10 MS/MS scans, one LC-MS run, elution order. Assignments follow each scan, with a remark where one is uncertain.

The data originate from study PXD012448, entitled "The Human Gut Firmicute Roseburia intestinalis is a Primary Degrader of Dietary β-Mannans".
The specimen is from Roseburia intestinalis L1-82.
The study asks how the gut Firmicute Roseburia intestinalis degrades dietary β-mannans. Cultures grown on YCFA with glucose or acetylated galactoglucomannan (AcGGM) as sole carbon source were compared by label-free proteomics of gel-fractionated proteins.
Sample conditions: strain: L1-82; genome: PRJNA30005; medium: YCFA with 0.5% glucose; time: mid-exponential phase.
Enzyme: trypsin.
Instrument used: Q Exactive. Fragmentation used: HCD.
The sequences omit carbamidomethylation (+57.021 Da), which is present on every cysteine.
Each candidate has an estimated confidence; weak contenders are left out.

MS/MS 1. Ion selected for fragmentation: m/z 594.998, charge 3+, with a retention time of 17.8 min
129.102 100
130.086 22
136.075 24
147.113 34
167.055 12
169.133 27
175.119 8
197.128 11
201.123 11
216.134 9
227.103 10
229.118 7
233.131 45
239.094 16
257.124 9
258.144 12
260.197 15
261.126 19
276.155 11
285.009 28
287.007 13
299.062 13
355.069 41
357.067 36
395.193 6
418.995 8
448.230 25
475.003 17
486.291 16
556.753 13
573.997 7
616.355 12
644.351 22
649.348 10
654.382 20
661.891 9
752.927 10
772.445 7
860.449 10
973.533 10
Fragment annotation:
* 129.102 = y1-H2O
* 130.086 = y1-NH3
* 136.075 = imm. Y
* 147.113 = y1
* 260.197 = y2
* 395.193 = internal EPAP
* 448.230 = b3
* 486.291 = y4
* 616.355 = a5
* 644.351 = b5
* 649.348 = b11++
* 654.382 = y6
* 772.445 = b6
Match: RYQPVKVEEPAPELK - high, 99%
Monoisotopic mass: 1781.9676 Da | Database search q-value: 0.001 | Source protein: Stage 0 sporulation protein A homolog (srrA_8, C7GG58) | Organism: Roseburia intestinalis | Measured neutral mass: 1781.972 Da | Stretches of unproven order: R1-Q3, P4-V5, V7-E9, P10-A11, P12-E13

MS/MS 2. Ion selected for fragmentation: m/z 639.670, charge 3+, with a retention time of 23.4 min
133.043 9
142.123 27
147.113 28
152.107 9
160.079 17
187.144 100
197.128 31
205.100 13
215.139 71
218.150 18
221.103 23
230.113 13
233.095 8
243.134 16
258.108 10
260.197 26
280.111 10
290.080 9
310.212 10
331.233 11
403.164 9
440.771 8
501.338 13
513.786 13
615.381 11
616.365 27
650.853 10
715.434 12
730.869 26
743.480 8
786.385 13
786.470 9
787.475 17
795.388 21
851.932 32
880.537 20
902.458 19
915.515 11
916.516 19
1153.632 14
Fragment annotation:
* 133.043 = imm. C(cam)
* 147.113 = y1
* 187.144 = y3++
* 197.128 = b2-H2O
* 215.139 = b2
* 243.134 = internal LE
* 260.197 = y2
* 290.080 = internal EC
* 310.212 = b3-H2O
* 403.164 = internal LEC
* 440.771 = y7++
* 501.338 = y4
* 615.381 = y5
* 650.853 = y11++
* 730.869 = y12++
* 743.480 = y6
* 786.385 = y13-H2O++
* 795.388 = y13++
* 851.932 = y14++
* 880.537 = y7
* 902.458 = y15++
* 1153.632 = y10
Match: ITLECFGTDHKNQIIK - high, 99%
Monoisotopic mass: 1915.9826 Da | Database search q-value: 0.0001 | Measured neutral mass: 1915.988 Da | Stretches of unproven order: G7-D9
Likely also present: MTQEAVDGILAK, 2+, precursor 638.33. Ions: y2 218.150, b2 233.095, y3 331.233, y6 616.365, y7 715.434, y8 786.470, y9 915.515

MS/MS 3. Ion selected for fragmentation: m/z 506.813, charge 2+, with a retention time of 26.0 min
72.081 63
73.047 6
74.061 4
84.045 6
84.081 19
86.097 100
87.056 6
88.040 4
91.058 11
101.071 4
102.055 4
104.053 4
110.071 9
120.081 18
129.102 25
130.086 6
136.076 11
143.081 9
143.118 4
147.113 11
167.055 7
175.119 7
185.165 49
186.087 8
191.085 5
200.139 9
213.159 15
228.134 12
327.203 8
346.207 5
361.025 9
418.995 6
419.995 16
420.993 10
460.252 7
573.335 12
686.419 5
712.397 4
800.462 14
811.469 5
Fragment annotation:
* 72.081 = imm. V
* 84.045 = imm. Q-NH3
* 84.081 = imm. K-NH3
* 86.097 = imm. L/I
* 87.056 = imm. N
* 101.071 = imm. Q
* 129.102 = y1-H2O
* 130.086 = y1-NH3
* 147.113 = y1
* 185.165 = a2
* 186.087 = internal NA
* 200.139 = internal LN-CO
* 213.159 = b2
* 228.134 = internal LN
* 327.203 = b3
* 346.207 = y3
* 460.252 = y4
* 573.335 = y5
* 686.419 = y6
* 800.462 = y7
Match: VLNILNAQK - high, 99%
Monoisotopic mass: 1011.6077 Da | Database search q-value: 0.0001 | Source protein: Autolytic lysozyme (lyc, C7G8M6) | Organism: Roseburia intestinalis | Measured neutral mass: 1011.611 Da | Stretches of unproven order: V1-L2, A7-Q8

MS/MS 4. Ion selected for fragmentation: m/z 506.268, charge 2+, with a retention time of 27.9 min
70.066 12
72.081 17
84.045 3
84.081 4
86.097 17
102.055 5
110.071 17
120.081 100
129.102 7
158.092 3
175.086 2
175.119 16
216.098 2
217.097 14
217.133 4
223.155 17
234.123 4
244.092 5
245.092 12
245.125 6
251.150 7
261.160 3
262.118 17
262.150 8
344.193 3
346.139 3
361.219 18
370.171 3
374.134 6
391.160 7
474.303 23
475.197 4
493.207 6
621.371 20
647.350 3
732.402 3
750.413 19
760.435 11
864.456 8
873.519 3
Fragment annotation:
* 72.081 = imm. V
* 84.045 = imm. E-H2O
* 86.097 = imm. L/I
* 102.055 = imm. E
* 120.081 = imm. F
* 158.092 = y1-NH3
* 175.119 = y1
* 216.098 = internal NE-CO
* 234.123 = a2
* 244.092 = internal NE
* 245.092 = b2-NH3
* 245.125 = y2-NH3
* 261.160 = internal FI
* 262.118 = b2
* 262.150 = y2
* 344.193 = y3-NH3
* 361.219 = y3
* 374.134 = b3-NH3
* 391.160 = b3
* 474.303 = y4
* 621.371 = y5
* 732.402 = y6-H2O
* 750.413 = y6
* 864.456 = y7
Match: FNEFIVSR - high, 99%
Monoisotopic mass: 1010.5185 Da | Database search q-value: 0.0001 | Source protein: 6,7-dimethyl-8-ribityllumazine synthase (ribH, C7GB09) | Organism: Roseburia intestinalis | Measured neutral mass: 1010.521 Da | Stretches of unproven order: none

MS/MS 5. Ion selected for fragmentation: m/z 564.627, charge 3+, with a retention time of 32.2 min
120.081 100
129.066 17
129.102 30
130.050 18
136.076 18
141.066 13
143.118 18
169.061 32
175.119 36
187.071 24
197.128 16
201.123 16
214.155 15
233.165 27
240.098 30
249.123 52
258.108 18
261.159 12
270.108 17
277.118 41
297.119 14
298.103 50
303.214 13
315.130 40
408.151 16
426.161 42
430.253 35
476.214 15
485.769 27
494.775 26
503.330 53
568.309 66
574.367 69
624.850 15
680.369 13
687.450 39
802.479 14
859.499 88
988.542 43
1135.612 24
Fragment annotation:
* 120.081 = imm. F
* 169.061 = b2-H2O
* 175.119 = y1
* 187.071 = b2
* 201.123 = internal SL
* 233.165 = internal IF-CO
* 240.098 = internal EQ-H2O
* 249.123 = internal FE-CO
* 258.108 = internal EQ
* 261.159 = internal IF
* 277.118 = internal FE
* 297.119 = internal GEQ-H2O
* 298.103 = b3-H2O
* 303.214 = y2
* 315.130 = internal GEQ
* 426.161 = b4-H2O
* 430.253 = y8++
* 485.769 = y9-H2O++
* 494.775 = y9++
* 503.330 = y4
* 568.309 = y10++
* 574.367 = y5
* 624.850 = y11++
* 680.369 = y12-NH3++
* 687.450 = y6
* 802.479 = y7
* 859.499 = y8
* 988.542 = y9
* 1135.612 = y10
Match: EGEQIFEGDLASLKR - high, 99%
Monoisotopic mass: 1690.8526 Da | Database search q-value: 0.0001 | Source protein: Translation initiation factor IF-2 (infB, C7GDK7) | Organism: Roseburia intestinalis | Measured neutral mass: 1690.859 Da | Stretches of unproven order: E1-G2, E3-Q4, S12-L13

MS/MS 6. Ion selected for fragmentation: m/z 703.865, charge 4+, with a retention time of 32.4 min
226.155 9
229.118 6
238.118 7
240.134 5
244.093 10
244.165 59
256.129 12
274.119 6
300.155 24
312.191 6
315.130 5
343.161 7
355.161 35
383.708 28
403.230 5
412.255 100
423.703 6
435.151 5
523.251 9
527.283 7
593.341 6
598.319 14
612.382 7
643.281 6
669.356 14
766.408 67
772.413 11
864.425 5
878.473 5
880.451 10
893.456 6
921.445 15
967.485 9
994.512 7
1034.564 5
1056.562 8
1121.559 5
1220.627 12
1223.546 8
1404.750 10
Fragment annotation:
* 226.155 = y2-H2O
* 229.118 = internal ID
* 238.118 = internal PAS-H2O
* 240.134 = internal PAA
* 244.093 = internal DAG
* 244.165 = y2
* 256.129 = internal PAS
* 274.119 = internal SW
* 300.155 = b3
* 343.161 = internal DAGV
* 355.161 = internal PAAD
* 383.708 = y8++
* 412.255 = y4
* 523.251 = internal PAADPA
* 527.283 = b6
* 598.319 = y6
* 643.281 = internal PASWSN
* 669.356 = y7
* 766.408 = y8
* 880.451 = y9
* 967.485 = y10
* 1404.750 = b14
Match: AIDAGVDAVHKVEVPASWSNPAADPAPK - fairly high, 90%
Monoisotopic mass: 2811.4192 Da | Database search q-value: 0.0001 | Source protein: Pyruvate:ferredoxin oxidoreductase (nifJ, C7GD83) | Organism: Roseburia intestinalis | Measured neutral mass: 2811.431 Da | Stretches of unproven order: A1-D3, A4-V6, D7-V14, P15-W18, A23-D24, P25-A26, P27-K28
Likely also present: RGLATLCIGGGMGCSTIVER, 3+, precursor 703.35. Ions: y3 403.230, b6 612.382, b7 772.413, y7 864.425, y8 921.445, b11 1056.562, y12 1223.546

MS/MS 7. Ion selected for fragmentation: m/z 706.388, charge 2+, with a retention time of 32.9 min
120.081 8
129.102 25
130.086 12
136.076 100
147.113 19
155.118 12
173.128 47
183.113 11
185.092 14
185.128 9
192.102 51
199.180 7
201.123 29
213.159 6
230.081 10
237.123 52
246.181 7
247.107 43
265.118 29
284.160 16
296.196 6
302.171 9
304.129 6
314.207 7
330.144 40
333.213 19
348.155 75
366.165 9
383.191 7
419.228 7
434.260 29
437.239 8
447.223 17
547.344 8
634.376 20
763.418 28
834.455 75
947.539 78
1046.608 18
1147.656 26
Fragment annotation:
* 129.102 = y1-H2O
* 130.086 = y1-NH3
* 136.076 = imm. Y
* 147.113 = y1
* 173.128 = internal TV-CO
* 183.113 = internal TV-H2O
* 185.128 = internal LA
* 201.123 = internal TV
* 213.159 = internal VL
* 237.123 = a2
* 246.181 = y2
* 247.107 = b2-H2O
* 265.118 = b2
* 284.160 = internal TTV-H2O
* 296.196 = internal TVL-H2O
* 302.171 = internal TTV
* 314.207 = internal TVL
* 333.213 = y3
* 348.155 = b3-H2O
* 366.165 = b3
* 434.260 = y4
* 447.223 = b4-H2O
* 547.344 = y5
* 634.376 = y6
* 763.418 = y7
* 834.455 = y8
* 947.539 = y9
* 1046.608 = y10
* 1147.656 = y11
Match: YTTVLAESITSVK - high, 99%
Monoisotopic mass: 1410.7606 Da | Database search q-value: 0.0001 | Source protein: Glutamate--ammonia ligase, catalytic domain protein (glnA, C7G5D7) | Organism: Roseburia intestinalis | Measured neutral mass: 1410.761 Da | Stretches of unproven order: Y1-T2

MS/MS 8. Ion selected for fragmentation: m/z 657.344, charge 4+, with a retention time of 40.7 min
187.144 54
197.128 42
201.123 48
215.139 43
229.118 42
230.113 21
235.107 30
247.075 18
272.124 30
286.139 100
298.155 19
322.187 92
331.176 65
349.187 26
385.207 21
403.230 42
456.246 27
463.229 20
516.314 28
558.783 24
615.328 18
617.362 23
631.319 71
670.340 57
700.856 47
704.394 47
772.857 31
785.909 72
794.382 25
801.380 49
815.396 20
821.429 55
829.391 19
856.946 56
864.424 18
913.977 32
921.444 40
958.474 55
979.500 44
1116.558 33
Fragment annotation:
* 201.123 = internal DL-CO
* 229.118 = internal DL
* 247.075 = internal DM
* 272.124 = internal GVD
* 286.139 = b3
* 331.176 = y2-H2O
* 349.187 = y2
* 385.207 = internal DLGV
* 456.246 = b5
* 463.229 = y3
* 558.783 = y9++
* 615.328 = y10++
* 631.319 = y5
* 670.340 = b7
* 700.856 = y12++
* 785.909 = y14++
* 794.382 = y6
* 801.380 = b8
* 821.429 = y15++
* 856.946 = y16++
* 979.500 = y8
* 1116.558 = y9
Match: VADLGVDMLAAGIGNIHGKYPANW[Oxidation]K - high, 99%
Monoisotopic mass: 2625.3373 Da | Source protein: Fructose-1,6-bisphosphate aldolase, class II (fba, C7G5D8) | Organism: Roseburia intestinalis | Measured neutral mass: 2625.347 Da | Stretches of unproven order: V1-D3, L4-G5, V6-D7, G12-I13, G14-N15, G18-K19, P21-A22, W24-K25

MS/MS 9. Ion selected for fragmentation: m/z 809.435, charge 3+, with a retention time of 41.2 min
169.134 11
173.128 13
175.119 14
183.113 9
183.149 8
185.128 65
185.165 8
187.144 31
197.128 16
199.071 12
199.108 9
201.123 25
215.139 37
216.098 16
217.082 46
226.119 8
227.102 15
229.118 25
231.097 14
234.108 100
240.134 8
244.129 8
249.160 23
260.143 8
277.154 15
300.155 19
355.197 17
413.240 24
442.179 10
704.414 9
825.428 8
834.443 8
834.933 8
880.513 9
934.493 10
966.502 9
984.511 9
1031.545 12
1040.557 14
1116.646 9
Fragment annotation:
* 185.128 = b2
* 187.144 = internal LT-CO
* 197.128 = internal LT-H2O
* 199.108 = internal PE-CO
* 201.123 = internal ID-CO
* 215.139 = internal LT
* 216.098 = y2-H2O
* 217.082 = y2-NH3
* 227.102 = internal PE
* 229.118 = internal ID
* 231.097 = internal ET
* 234.108 = y2
* 244.129 = internal DK
* 300.155 = internal AID
* 355.197 = internal PEK
* 413.240 = b4
* 704.414 = internal PEKIHV
* 880.513 = b8
* 1040.557 = b18++
* 1116.646 = b10
Match: LAIDPEKIHVFDKETELTITN - fairly high, 90%
Monoisotopic mass: 2425.2741 Da | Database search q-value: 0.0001 | Measured neutral mass: 2425.283 Da | Stretches of unproven order: L1-A2, I3-D4, P5-I8, H9-V10, F11-T18, T20-N21

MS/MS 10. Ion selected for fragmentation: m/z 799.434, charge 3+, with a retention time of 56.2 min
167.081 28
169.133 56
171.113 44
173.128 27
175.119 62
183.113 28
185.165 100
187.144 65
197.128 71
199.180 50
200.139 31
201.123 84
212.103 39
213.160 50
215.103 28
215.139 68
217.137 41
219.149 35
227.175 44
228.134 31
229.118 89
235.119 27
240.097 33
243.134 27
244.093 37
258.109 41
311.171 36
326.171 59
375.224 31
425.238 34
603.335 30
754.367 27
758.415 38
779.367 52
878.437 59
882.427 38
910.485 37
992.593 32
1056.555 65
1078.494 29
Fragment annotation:
* 185.165 = a2
* 213.160 = b2
* 311.171 = internal PVN
* 326.171 = internal PVE
* 375.224 = y3
* 425.238 = internal PVEV
* 603.335 = y5
* 878.437 = y15-NH3++
* 910.485 = y8-NH3
* 1056.555 = y9
Match: VIPVNTNLDQFVEQPVEVLDK - low, 60%; or another sequence or form - low, 40%
Measured neutral mass: 2395.280 Da